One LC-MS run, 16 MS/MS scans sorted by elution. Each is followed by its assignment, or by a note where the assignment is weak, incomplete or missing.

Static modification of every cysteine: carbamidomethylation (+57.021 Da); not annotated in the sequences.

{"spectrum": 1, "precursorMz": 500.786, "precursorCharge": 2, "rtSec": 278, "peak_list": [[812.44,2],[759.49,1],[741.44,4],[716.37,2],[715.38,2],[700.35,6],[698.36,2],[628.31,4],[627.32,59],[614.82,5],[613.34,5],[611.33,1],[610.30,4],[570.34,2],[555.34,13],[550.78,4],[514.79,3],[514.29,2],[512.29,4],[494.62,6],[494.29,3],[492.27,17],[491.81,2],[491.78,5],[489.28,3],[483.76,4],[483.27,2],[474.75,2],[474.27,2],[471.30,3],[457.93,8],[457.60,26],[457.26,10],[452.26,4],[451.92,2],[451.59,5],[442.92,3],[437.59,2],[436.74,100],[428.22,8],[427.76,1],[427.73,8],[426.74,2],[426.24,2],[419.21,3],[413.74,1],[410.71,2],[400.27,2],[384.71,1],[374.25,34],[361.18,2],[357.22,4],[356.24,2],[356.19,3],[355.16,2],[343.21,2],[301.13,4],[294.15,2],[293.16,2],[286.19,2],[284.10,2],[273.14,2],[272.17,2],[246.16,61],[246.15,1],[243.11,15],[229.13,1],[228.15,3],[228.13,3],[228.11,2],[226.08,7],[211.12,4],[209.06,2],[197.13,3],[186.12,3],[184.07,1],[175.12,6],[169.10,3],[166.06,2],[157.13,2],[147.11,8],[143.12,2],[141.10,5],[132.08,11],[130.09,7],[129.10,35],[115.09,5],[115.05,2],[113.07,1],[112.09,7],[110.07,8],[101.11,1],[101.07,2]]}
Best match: NQIRDARK
ID confidence: very strong, 99%
Identified fragments: b(5) 627.32, y(1)-H2O 129.10, y(3) 374.25, p-NH3++ 492.27, b(2) 243.11, y(1) 147.11, b(7)++ 427.73, b(2)-NH3 226.08, y(1)-NH3 130.09, imm. R-NH3 112.09, p-H2O++ 491.78, y(6)-NH3 741.44, b(5)-NH3 610.30, b(4) 512.29, y(3)-NH3 357.22, y(4) 489.28, b(3) 356.19, imm. Q 101.07, y(3)-H2O 356.24, b(6) 698.36, y(2)-NH3 286.19, imm. K 101.11

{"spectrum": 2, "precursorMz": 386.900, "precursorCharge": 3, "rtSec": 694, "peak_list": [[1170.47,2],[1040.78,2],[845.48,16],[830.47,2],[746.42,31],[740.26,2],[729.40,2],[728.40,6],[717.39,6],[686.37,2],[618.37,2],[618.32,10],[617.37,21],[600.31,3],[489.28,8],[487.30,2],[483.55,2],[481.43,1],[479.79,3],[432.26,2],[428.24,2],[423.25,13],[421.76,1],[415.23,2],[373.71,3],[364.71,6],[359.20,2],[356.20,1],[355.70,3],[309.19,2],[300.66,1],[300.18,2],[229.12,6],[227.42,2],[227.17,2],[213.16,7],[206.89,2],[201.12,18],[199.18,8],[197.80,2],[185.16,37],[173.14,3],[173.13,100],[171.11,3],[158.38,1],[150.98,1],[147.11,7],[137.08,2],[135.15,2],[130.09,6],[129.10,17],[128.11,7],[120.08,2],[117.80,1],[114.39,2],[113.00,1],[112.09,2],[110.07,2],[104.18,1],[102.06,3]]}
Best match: SLIVEGKREK
ID confidence: very strong, 99%
Identified fragments: a(2) 173.13, internal IV-CO 185.16, y(6) 746.42, y(5) 617.37, b(2) 201.12, y(1)-H2O 129.10, y(7) 845.48, y(7)++ 423.25, internal LI-CO 199.18, internal IV 213.16, y(1) 147.11, y(6)-H2O++ 364.71, y(1)-NH3 130.09, internal VE 229.12, y(6)-H2O 728.40, y(6)++ 373.71, imm. E 102.06, y(8)++ 479.79, y(5)++ 309.19, y(3) 432.26, imm. R-NH3 112.09, y(6)-NH3 729.40, y(5)-H2O++ 300.18, y(3)-NH3 415.23, internal LI 227.17

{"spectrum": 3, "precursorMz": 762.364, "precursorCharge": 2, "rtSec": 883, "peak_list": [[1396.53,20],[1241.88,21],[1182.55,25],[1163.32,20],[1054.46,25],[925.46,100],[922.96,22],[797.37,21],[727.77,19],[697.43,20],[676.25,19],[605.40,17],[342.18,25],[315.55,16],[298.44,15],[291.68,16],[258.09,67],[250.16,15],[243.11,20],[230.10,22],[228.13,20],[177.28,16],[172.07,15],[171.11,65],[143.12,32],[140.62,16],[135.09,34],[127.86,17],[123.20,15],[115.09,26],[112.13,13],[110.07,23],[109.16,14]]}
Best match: VAGNPCPICRDHK
ID confidence: strong, 90%
Identified fragments: y(7) 925.46, b(2) 171.11, a(2) 143.12, b(4) 342.18, y(9) 1182.55, imm. H 110.07, b(3) 228.13, internal AGN 243.11

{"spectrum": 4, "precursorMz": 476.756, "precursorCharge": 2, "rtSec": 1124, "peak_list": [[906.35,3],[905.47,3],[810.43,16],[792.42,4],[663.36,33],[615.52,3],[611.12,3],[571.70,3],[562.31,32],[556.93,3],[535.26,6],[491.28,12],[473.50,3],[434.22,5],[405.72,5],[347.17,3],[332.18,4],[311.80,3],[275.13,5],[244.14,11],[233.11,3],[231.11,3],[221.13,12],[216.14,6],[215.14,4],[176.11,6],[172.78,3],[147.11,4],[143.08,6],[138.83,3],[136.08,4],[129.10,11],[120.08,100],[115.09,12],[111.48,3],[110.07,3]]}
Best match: AAFTAGRMK
ID confidence: very strong, 99%
Identified fragments: imm. F 120.08, y(6) 663.36, y(5) 562.31, y(7) 810.43, a(2) 115.09, y(4) 491.28, y(1)-H2O 129.10, b(2) 143.08, y(7)++ 405.72, y(6)++ 332.18, y(7)-H2O 792.42, y(1) 147.11

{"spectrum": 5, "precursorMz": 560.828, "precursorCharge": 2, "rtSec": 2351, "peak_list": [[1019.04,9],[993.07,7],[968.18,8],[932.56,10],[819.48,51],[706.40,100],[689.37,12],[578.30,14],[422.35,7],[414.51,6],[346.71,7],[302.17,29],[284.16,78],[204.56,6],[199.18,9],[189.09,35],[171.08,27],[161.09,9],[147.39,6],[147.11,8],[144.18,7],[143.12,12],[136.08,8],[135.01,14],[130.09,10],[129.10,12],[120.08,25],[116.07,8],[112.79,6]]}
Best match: STLLFGQRAK
ID confidence: strong, 90%
Identified fragments: y(6) 706.40, b(3)-H2O 284.16, y(7) 819.48, b(2) 189.09, b(3) 302.17, b(2)-H2O 171.08, imm. F 120.08, y(6)-NH3 689.37, y(1)-H2O 129.10, y(1)-NH3 130.09, y(8) 932.56, a(2) 161.09, y(1) 147.11

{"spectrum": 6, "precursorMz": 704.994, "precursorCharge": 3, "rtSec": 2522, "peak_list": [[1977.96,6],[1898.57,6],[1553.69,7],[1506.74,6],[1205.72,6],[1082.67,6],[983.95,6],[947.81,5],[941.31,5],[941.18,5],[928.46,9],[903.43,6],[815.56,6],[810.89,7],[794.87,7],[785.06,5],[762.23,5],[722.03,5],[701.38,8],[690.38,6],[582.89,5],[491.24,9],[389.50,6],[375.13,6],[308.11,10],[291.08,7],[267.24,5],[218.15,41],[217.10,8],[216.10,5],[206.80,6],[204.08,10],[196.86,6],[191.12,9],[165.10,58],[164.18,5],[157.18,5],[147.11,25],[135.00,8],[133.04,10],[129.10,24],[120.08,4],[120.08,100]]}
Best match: FCANTCVDCRKPISADAK
ID confidence: strong, 90%
Identified fragments: imm. F 120.08, y(2) 218.15, y(1) 147.11, y(1)-H2O 129.10, imm. C(cam) 133.04, b(2) 308.11, y(5) 491.24, y(7) 701.38, y(14)++ 810.89, internal CVD 375.13, y(16)++ 903.43, internal NT 216.10

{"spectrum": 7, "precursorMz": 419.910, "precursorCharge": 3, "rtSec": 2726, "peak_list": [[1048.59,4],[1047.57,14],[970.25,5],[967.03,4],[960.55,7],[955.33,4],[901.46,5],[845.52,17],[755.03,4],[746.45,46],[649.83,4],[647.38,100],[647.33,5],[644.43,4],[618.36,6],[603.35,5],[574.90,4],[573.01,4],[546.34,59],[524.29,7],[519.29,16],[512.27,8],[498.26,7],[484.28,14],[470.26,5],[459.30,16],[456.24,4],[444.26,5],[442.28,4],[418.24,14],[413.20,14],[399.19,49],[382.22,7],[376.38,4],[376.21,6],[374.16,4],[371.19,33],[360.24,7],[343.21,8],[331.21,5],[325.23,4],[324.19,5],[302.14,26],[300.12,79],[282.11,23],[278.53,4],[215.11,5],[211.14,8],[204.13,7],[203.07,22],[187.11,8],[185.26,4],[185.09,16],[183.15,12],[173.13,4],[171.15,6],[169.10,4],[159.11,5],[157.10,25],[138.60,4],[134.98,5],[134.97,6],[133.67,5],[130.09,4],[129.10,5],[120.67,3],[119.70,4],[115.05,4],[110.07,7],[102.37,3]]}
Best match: LPSDVVTSVRGK
ID confidence: very strong, 99%
Identified fragments: y(6) 647.38, internal PSD 300.12, y(5) 546.34, internal PSDV 399.19, y(7) 746.45, internal SDV 302.14, internal PS-CO 157.10, internal PSD-H2O 282.11, internal SD 203.07, y(8) 845.52, b(10)-NH3++ 519.29, internal PS 185.09, y(4) 459.30, a(5) 484.28, y(10) 1047.57, b(4) 413.20, a(2) 183.15, y(3)-NH3 343.21, y(2)-NH3 187.11, b(2) 211.14, b(5) 512.27, y(9) 960.55, y(11)+++ 382.22, internal PSDVV 498.26, y(10)++ 524.29, y(2) 204.13, y(3) 360.24, y(1)-H2O 129.10, internal TSVR 444.26, y(6)++ 324.19, y(4)-NH3 442.28, y(1)-NH3 130.09

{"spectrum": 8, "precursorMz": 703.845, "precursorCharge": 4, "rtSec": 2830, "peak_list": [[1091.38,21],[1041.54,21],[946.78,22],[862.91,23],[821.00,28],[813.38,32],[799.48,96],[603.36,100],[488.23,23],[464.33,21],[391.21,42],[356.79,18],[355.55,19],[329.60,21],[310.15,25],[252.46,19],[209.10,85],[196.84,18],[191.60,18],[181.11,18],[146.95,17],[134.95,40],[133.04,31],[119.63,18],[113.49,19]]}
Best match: AHTVPAHQDRAYDYVECPVTGARAK
ID confidence: strong, 90%
Identified fragments: y(6) 603.36, y(8) 799.48, b(2) 209.10, b(4)-H2O 391.21, b(14)++ 813.38, imm. C(cam) 133.04, b(3) 310.15, b(13)+++ 488.23, b(15)++ 862.91, a(2) 181.11

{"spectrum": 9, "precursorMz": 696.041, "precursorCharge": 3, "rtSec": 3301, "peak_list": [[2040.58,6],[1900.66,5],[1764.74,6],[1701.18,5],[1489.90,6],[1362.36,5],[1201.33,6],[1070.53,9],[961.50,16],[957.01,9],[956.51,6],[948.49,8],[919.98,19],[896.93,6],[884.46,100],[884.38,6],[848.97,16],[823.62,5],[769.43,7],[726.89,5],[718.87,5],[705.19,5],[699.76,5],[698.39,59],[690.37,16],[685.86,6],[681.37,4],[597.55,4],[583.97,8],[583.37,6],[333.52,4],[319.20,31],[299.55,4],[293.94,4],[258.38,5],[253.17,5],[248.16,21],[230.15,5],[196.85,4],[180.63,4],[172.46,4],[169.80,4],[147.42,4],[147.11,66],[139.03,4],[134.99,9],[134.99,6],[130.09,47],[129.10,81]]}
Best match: KLQGRDLRPVECLSDATK
ID confidence: strong, 90%
Identified fragments: b(15)++ 884.46, y(1)-H2O 129.10, y(1) 147.11, b(6) 698.39, y(1)-NH3 130.09, y(3) 319.20, y(2) 248.16, b(16)++ 919.98, p-NH3+++ 690.37, b(17)-H2O++ 961.50, y(12)-H2O++ 685.86, b(5) 583.37, b(12)++ 726.89, y(2)-H2O 230.15, b(6)-NH3 681.37

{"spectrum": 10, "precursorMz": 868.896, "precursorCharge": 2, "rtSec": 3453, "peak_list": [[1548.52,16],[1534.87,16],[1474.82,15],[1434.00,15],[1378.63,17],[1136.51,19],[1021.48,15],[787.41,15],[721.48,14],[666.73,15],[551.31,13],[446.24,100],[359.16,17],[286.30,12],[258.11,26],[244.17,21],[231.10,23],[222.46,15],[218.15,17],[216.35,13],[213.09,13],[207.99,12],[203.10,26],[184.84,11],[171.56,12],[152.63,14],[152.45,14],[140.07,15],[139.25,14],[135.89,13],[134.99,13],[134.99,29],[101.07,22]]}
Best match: TEQELDSVQCTPMAK
ID confidence: strong, 90%
Identified fragments: y(4) 446.24, a(2) 203.10, b(2) 231.10, imm. Q 101.07, y(10) 1136.51, y(2) 218.15, y(12) 1378.63, b(3) 359.16, y(9) 1021.48, b(2)-H2O 213.09

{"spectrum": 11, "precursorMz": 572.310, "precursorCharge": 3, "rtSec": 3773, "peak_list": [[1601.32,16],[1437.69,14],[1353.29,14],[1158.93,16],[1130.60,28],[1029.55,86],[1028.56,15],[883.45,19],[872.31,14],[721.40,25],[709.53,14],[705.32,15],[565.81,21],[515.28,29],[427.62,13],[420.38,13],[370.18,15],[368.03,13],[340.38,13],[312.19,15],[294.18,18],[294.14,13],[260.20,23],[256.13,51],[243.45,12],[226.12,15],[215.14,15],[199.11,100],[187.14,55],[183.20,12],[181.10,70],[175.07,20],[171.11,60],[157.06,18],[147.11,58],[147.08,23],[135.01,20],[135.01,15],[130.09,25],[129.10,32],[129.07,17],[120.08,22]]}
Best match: SSVPTITPECRQVLK
ID confidence: strong, 90%
Identified fragments: y(8) 1029.55, y(1) 147.11, b(3)-H2O 256.13, y(1)-H2O 129.10, y(8)++ 515.28, y(9) 1130.60, y(1)-NH3 130.09, y(12)++ 721.40, a(2) 147.08, y(2) 260.20, y(9)++ 565.81, b(2) 175.07, internal PTI-H2O 294.18, b(2)-H2O 157.06, internal PTI 312.19

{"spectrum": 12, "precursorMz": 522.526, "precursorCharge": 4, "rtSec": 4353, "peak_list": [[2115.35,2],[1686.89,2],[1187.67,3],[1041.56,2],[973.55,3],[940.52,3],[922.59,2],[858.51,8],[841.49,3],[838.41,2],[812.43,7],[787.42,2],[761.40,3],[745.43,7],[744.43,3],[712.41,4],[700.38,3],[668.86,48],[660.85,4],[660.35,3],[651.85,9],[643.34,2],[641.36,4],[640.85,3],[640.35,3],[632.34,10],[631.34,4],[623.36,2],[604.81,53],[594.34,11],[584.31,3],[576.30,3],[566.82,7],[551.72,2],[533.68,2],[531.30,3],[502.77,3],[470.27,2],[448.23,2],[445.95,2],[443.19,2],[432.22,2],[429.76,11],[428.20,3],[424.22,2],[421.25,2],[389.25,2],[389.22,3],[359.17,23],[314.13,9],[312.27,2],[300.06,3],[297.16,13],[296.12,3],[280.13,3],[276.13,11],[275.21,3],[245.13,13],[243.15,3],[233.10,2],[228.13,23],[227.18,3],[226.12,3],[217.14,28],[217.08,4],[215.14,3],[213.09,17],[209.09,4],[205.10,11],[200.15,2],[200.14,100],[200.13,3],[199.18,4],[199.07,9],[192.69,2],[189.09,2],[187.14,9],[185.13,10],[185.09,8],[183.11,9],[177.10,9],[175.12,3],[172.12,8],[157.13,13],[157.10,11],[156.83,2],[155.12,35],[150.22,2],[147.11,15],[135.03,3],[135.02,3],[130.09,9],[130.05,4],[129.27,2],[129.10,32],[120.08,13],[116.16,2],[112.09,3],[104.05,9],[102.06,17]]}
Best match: MINLSEPDTIDERAINKK
ID confidence: very strong, 99%
Identified fragments: y(1)-H2O 129.10, a(2) 217.14, b(3) 359.17, imm. E 102.06, y(1) 147.11, b(2) 245.13, y(7)++ 429.76, y(10)++ 594.34, imm. M 104.05, y(1)-NH3 130.09, y(11)++ 651.85, y(7) 858.51, y(10) 1187.67, y(8) 973.55, y(12)++ 700.38, imm. R-NH3 112.09, y(7)-NH3 841.49, y(2) 275.21, y(11)-NH3++ 643.34, y(7)-NH3++ 421.25, y(3) 389.25

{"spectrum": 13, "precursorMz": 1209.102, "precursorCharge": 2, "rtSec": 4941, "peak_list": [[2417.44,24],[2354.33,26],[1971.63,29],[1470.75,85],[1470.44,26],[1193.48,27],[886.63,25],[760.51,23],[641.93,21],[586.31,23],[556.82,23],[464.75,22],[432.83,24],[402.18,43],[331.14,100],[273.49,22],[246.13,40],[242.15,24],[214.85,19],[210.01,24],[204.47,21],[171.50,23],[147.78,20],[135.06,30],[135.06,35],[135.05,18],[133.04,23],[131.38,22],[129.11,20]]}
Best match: CIGAIAMTEPGAGSDLQGVRTNAK
ID confidence: weak, 60%
Identified fragments: b(3) 331.14, y(15) 1470.75, b(4) 402.18, a(2) 246.13, internal IGA 242.15, b(6) 586.31, a(1) 133.04

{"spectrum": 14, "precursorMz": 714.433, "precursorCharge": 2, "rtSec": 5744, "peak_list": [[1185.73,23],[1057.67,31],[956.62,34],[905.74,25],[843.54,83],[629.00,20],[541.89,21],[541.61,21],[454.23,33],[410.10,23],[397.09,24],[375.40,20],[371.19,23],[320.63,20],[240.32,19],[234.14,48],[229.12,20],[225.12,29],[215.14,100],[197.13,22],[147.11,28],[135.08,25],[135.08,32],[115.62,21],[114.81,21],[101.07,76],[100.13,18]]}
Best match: ELQTILNRIISK
ID confidence: very strong, 99%
Identified fragments: a(2) 215.14, y(7) 843.54, imm. Q 101.07, y(2) 234.14, y(8) 956.62, b(4)-H2O 454.23, y(9) 1057.67, b(2)-H2O 225.12, y(1) 147.11, y(10) 1185.73, b(3) 371.19

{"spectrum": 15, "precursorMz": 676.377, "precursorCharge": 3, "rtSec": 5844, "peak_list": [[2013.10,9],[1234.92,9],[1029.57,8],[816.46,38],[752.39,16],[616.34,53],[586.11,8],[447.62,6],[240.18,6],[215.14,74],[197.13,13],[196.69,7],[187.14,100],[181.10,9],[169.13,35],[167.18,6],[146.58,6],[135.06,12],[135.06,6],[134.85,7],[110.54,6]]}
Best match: TLLPVPTFENVSIPERSK
ID confidence: strong, 90%
Identified fragments: a(2) 187.14, b(2) 215.14, y(5) 616.34, y(7) 816.46, y(13)++ 752.39, b(2)-H2O 197.13, y(9) 1029.57

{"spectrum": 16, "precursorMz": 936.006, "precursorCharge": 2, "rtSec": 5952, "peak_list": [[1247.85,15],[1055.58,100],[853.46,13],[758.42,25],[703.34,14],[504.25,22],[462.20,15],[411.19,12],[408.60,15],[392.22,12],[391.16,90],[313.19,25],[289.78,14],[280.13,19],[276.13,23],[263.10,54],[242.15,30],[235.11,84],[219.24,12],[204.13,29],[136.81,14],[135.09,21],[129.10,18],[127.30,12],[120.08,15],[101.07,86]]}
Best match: DFQLQALPLSGNAQALGK
ID confidence: strong, 90%
Identified fragments: y(11) 1055.58, b(3) 391.16, imm. Q 101.07, a(2) 235.11, b(2) 263.10, internal QL 242.15, y(2) 204.13, internal LQA 313.19, y(8) 758.42, internal FQ 276.13, b(4) 504.25, y(1)-H2O 129.10, imm. F 120.08, b(6) 703.34

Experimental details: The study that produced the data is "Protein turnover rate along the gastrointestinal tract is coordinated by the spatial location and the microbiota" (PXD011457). Sampled organism(s): Mus musculus. Recorded for this sample: fraction: SAX fraction pH 11. Proteins were cut into peptides with trypsin. The data were collected using HCD fragmentation.